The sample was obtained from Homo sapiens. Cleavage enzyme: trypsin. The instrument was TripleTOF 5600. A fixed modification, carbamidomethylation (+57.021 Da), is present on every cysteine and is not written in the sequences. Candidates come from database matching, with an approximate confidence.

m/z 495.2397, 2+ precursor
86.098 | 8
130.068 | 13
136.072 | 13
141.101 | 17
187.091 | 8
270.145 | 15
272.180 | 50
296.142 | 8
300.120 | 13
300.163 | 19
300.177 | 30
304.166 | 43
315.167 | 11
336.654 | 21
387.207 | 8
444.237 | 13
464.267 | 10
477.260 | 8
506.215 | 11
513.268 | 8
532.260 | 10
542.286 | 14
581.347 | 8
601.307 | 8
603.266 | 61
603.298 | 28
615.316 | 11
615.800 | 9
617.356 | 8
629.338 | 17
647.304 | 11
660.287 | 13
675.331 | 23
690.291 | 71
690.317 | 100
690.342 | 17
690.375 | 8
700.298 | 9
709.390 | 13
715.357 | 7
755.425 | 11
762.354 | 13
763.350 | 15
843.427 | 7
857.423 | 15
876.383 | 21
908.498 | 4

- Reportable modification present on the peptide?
  No.

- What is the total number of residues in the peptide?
  Number of residues: 8.

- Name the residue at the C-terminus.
  Arginine, written R.

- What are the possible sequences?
  LWSPSDER (almost certain)

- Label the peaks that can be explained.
  y6 (690.317), y5 (603.266), a2 (272.180), y2 (304.166), b2 (300.177), y6-H2O^2 (336.654), y7 (876.383), internal-PSD (300.120), y4 (506.215), b3 (387.207), imm. L/I (86.098)